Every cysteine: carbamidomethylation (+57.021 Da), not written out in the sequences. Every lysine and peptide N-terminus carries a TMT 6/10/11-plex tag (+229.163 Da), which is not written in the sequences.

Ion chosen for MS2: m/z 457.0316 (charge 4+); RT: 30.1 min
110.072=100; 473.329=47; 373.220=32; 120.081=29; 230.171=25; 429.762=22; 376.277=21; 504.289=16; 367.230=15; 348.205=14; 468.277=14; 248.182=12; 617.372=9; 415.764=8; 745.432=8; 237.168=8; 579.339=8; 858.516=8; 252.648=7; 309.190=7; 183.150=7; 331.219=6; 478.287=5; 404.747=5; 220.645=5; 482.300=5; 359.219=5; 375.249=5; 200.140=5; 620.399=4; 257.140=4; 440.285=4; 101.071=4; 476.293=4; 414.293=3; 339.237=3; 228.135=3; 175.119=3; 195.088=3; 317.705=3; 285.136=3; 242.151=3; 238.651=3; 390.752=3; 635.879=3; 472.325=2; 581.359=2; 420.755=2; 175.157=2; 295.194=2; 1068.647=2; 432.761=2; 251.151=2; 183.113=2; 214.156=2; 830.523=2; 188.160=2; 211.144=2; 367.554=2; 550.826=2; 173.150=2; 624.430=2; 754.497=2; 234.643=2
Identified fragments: 101.071: imm(Q), 110.072: imm(H), 120.081: imm(F), 183.150: internal-IP-28, 211.144: internal-IP, 214.156: internal-LQ-28, 230.171: cleaved tag, 237.168: y(2)(2+), 242.151: internal-LQ, 251.151: internal-HL, 252.648: b(2)(2+), 257.140: internal-HF-28, 285.136: internal-HF, 309.190: b(3)(2+), 339.237: a(1), 348.205: internal-PIH, 367.230: b(1), 373.220: b(4)(2+), 376.277: y(1), 420.755: b(5)-18(2+), 429.762: b(5)(2+), 473.329: y(2), 476.293: a(2), 478.287: b(6)(2+), 504.289: b(2), 617.372: b(3), 620.399: y(3), 745.432: b(4), 830.523: a(5), 858.516: b(5), 1068.647: b(7)
Assignment: HHLQIPIHFPK, very high
Modifications: only the fixed ones; Molecular formula: C82[13C]8H139N21[15N]2O17; Calculated monoisotopic mass: 1824.0928 Da; Share of listed intensity explained: 76%; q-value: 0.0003; Protein: Glutathione S-transferase kappa 1 (GSTK1, Q9Y2Q3); Residues: 75-85; Taxon: Homo sapiens; Order taken from the database: none

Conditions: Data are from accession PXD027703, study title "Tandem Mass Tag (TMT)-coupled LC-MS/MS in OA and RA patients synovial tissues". The sample was prepared from Homo sapiens. Quantitative proteomics comparing synovial tissue from rheumatoid arthritis and osteoarthritis patients undergoing joint replacement. Patient samples were pooled into three groups per disease, TMT-labelled, combined into one multiplex and fractionated by high pH reversed phase; each run is one fraction of the mixed sample. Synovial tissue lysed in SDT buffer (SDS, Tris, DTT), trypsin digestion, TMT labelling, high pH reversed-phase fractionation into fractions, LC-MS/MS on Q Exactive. Recorded for this sample: run type: fraction series; material: synovial tissue; mixed groups: rheumatoid arthritis pools and osteoarthritis pools; extract: high pH reversed-phase peptide fraction. Peptides were produced with trypsin as the protease. Peptides were fragmented with HCD and the spectra were recorded on Q Exactive.